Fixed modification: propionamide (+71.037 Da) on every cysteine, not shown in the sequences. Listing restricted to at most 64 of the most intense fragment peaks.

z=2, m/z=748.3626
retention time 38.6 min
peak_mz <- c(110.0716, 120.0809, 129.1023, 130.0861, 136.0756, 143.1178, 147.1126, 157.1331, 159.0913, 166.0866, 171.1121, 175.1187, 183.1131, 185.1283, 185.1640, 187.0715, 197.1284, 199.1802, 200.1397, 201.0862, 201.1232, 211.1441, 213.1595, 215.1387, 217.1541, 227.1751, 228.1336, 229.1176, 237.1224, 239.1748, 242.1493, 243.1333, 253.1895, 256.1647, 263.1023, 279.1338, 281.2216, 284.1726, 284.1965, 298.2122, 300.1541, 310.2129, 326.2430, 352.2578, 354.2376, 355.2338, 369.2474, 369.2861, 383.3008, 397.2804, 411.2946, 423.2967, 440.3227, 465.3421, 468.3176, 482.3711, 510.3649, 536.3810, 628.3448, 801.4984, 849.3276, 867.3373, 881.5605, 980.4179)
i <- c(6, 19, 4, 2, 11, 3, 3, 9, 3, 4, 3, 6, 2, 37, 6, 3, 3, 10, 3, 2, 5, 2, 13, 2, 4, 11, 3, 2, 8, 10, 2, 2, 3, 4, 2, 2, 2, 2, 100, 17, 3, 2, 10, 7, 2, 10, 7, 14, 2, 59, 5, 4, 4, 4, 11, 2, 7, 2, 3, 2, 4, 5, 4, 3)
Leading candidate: SGETEDTFIADLVV
How sure: uncertain, 60%
Alternatives: other, uncertain, 40%
Fragment matches:
120.0809 imm F
217.1541 y2
849.3276 b8-H2O
867.3373 b8
980.4179 b9

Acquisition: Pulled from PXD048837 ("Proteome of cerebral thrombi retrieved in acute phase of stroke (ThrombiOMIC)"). This sample is of Homo sapiens origin. Digested with trypsin. The peptide ions were fragmented by HCD; the mass spectrometer was Q Exactive.